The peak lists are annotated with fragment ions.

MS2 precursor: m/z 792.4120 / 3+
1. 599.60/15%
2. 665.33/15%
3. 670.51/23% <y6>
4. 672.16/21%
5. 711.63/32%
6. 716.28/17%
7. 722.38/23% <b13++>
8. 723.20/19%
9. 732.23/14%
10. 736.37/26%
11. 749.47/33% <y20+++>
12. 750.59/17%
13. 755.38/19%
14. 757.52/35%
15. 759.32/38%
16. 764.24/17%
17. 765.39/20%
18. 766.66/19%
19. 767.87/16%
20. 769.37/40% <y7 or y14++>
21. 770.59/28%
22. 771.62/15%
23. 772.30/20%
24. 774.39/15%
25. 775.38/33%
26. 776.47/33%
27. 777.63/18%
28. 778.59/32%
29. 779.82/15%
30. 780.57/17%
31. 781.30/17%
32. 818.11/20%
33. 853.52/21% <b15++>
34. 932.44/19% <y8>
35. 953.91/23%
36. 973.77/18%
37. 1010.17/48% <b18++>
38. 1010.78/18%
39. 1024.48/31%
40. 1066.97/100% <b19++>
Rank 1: [+43.0058]-SDVTHKQLSAFGEYVAEILPK (very low, 25%); alternatively SDVTHK[+43.0058]QLSAFGEYVAEILPK (very low, 10%)

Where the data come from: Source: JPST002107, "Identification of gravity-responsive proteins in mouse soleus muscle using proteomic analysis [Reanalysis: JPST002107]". Species sampled: Mus musculus. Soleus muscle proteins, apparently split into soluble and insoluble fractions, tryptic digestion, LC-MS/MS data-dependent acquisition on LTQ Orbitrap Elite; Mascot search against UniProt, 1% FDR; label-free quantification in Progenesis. The proteins had been digested by trypsin. Acquired on LTQ Orbitrap Elite with CID. Fragments were measured at unit resolution, so match them within 0.5 m/z.